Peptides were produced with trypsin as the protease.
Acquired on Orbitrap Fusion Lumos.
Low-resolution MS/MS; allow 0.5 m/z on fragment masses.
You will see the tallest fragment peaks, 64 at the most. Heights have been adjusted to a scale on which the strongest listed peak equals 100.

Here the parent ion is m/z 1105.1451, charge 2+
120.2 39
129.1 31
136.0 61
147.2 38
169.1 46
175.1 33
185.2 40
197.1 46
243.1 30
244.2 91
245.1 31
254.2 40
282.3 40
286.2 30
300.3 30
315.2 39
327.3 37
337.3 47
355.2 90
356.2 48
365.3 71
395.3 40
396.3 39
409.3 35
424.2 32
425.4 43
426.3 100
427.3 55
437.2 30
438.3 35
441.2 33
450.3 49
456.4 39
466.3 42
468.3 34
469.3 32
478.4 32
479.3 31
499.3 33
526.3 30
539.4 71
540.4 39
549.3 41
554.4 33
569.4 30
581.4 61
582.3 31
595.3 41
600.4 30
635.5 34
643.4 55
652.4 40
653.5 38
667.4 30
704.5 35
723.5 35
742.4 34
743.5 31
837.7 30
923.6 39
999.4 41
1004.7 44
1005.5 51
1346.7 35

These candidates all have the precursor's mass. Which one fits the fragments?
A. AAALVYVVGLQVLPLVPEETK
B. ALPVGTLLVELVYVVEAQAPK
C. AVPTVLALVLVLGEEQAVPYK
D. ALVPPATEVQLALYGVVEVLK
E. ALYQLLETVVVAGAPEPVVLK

Candidate B. Tally of matched b and y ions: 3 for A, 11 for B, 4 for C, 5 for D and 3 for E.

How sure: 0.99
Peak annotations: 244.2 (y2), 539.4 (b6), 136.0 (Y immonium), 643.4 (y6), 1004.7 (y9), 652.4 (b7), 185.2 (b2), 254.2 (a3), 282.3 (b3), 315.2 (y3), 147.2 (y1), 438.3 (b5), 742.4 (y7), 129.1 (y1-18)